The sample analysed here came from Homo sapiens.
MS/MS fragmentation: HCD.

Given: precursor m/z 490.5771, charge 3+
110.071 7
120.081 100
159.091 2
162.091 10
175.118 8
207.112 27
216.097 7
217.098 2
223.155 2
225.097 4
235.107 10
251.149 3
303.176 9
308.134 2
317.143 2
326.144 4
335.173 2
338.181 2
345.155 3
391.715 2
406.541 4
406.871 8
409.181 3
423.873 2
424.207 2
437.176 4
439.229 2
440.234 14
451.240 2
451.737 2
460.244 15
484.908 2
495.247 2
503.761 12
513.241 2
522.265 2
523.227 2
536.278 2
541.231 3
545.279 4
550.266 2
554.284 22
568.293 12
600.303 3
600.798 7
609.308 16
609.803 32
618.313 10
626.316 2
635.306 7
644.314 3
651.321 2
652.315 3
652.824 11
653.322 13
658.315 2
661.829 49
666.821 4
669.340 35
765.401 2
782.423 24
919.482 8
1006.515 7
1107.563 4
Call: FSQTSHLTQHQR
Match confidence: high, 99%
Mods: none | Theoretical neutral mass: 1468.7171 Da | Error: -5.2 ppm | Explained intensity: 86% | Bond coverage: 11 of 11 | Measured neutral mass: 1468.709 Da | Order taken from the database: none
Ion assignments:
110.071 7 imm. H
120.081 100 imm. F
159.091 2 ?
162.091 10 ?
175.118 8 y1
207.112 27 a2
216.097 7 internal SQ
217.098 2 b2-H2O
223.155 2 internal HL-CO
225.097 4 internal SH
235.107 10 b2
251.149 3 internal HL
303.176 9 y2
308.134 2 internal TSH-H2O
317.143 2 internal SQT
326.144 4 internal TSH
335.173 2 y5++
338.181 2 internal SHL
345.155 3 b3-H2O
391.715 2 y6++
406.541 4 ?
406.871 8 ?
409.181 3 ?
423.873 2 ?
424.207 2 ?
437.176 4 ?
439.229 2 internal TSHL
440.234 14 y3
451.240 2 y7-H2O++
451.737 2 ?
460.244 15 y7++
484.908 2 ?
495.247 2 y8-NH3++
503.761 12 y8++
513.241 2 ?
522.265 2 ?
523.227 2 ?
536.278 2 ?
541.231 3 ?
545.279 4 y9-H2O++
550.266 2 ?
554.284 22 y9++
568.293 12 y4
600.303 3 ?
600.798 7 ?
609.308 16 y10-H2O++
609.803 32 y10-NH3++
618.313 10 y10++
626.316 2 ?
635.306 7 ?
644.314 3 ?
651.321 2 ?
652.315 3 y5-NH3
652.824 11 y11-H2O++
653.322 13 y11-NH3++
658.315 2 ?
661.829 49 y11++
666.821 4 ?
669.340 35 y5
765.401 2 y6-NH3
782.423 24 y6
919.482 8 y7
1006.515 7 y8
1107.563 4 y9